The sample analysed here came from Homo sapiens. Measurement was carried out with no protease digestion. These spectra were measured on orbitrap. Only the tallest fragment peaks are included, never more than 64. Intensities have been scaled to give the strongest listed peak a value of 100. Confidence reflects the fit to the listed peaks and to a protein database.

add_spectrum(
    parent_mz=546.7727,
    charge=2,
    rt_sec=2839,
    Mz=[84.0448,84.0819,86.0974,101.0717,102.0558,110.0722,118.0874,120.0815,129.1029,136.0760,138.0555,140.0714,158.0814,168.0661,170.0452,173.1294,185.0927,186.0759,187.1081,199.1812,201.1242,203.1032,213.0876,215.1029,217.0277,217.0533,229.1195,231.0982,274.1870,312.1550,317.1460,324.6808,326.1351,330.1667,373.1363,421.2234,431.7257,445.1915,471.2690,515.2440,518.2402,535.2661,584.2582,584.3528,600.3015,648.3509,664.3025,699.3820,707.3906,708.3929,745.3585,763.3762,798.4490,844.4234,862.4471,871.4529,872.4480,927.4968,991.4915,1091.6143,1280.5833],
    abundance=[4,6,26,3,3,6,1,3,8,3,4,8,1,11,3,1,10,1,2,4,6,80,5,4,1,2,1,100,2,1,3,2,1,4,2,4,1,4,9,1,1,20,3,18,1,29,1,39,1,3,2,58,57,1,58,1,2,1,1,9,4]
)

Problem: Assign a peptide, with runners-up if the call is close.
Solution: TEVDLNM[+15.9949]RV, firm

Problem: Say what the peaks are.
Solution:
118.0874,y1 +V
274.1870,y2 +R
421.2234,y3 +M[+15.9949]
535.2661,y4 +N
648.3509,y5 +L
324.6808,y5++
763.3762,y6 +D
862.4471,y7 +V
431.7257,y7++
991.4915,y8 +E
231.0982,b2 +TE
330.1667,b3 +V
445.1915,b4 +D
471.2690,y4-CH4SO
518.2402,y4-NH3
584.3528,y5-CH4SO
699.3820,y6-CH4SO
745.3585,y6-H2O
798.4490,y7-CH4SO
927.4968,y8-CH4SO
213.0876,b2-H2O
312.1550,b3-H2O
203.1032,a2
187.1081,internal VD-CO
201.1242,internal EV-CO
215.1029,internal VD
229.1195,internal EV
84.0448,imm E-H2O
86.0974,imm L/I
102.0558,imm E

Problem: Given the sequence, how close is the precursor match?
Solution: m/z calculated: 546.7713. Resulting error: +2.5 ppm.

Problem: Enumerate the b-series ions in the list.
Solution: b2, b3 and b4.

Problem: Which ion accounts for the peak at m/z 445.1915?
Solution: m/z 445.1915: b4, the first 4 residues (TEVD), charge 1+.

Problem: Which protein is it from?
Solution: Adenylate cyclase type 1 (ADCY1, Q08828), residues 389 to 397.